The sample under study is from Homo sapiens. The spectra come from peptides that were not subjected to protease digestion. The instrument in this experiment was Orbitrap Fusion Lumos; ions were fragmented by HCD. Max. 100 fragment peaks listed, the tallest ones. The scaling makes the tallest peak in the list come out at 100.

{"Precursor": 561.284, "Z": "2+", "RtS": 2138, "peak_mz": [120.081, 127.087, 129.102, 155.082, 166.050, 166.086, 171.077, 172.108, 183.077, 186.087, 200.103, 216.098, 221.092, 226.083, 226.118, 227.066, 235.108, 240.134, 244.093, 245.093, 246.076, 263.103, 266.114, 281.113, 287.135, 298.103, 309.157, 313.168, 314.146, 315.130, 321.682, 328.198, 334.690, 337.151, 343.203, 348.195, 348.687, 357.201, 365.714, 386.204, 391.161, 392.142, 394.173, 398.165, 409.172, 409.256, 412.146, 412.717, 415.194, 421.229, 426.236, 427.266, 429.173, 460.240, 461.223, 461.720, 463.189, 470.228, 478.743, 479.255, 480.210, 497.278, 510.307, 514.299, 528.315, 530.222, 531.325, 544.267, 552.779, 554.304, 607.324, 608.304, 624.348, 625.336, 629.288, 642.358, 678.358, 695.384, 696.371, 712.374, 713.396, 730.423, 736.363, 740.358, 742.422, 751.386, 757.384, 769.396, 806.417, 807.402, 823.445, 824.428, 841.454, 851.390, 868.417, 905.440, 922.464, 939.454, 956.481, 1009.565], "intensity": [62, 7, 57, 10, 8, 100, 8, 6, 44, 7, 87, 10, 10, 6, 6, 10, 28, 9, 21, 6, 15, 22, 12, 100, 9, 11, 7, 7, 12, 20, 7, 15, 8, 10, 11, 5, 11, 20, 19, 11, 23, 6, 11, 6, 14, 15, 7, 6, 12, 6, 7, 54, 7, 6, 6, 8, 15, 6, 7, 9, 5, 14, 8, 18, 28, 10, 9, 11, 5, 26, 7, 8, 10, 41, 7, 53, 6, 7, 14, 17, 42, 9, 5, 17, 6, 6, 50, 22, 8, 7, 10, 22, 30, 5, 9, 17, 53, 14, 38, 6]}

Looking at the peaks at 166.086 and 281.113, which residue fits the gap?
Observed 115.027, residue mass 115.027, matched to aspartate (D).

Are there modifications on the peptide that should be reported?
Negative.

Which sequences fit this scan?
AQKVTNAQDF
Confidence in the match: very high

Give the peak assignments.
166.086 y1+; 281.113 y2+; 200.103 b2+; 120.081 imm. F; 427.266 b4+; 922.464 y8+; 642.358 b6+; 183.077 b2-NH3+; 713.396 b7+; 625.336 b6-NH3+; 956.481 b9+; 841.454 b8+; 528.315 b5+; 391.161 y3-H2O+; 824.428 b8-NH3+; 263.103 y2-H2O+; 244.093 int. QD; 357.201 b7++; 315.130 int. AQD; 905.440 y8-NH3+; 328.198 b3+; 409.256 b4-H2O+; 409.172 y3+; 696.371 b7-NH3+; 939.454 b9-NH3+; 314.146 int. NAQ; 415.194 int. TNAQ; 386.204 int. VTNA; 348.687 b7-NH3++; 624.348 b6-H2O+; 823.445 b8-H2O+; 216.098 int. TN; 287.135 int. TNA; 510.307 b5-H2O+; 429.173 int. NAQD; 478.743 b9++; 313.168 b6-NH3++; 695.384 b7-H2O+; 321.682 b6++; 186.087 int. NA; 470.228 b9-NH3++; 392.142 y3-NH3+; 412.717 b8-NH3++; 172.108 a2+; 421.229 b8++; 480.210 y4+; 348.195 b7-H2O++

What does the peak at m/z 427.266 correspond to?
The identity of the m/z 427.266 peak is b4+: the first 4 residues (AQKV), charge 1+.

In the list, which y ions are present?
y1, y2, y3, y4 and y8.

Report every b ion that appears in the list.
b2, b3, b4, b5, b6, b7, b8 and b9.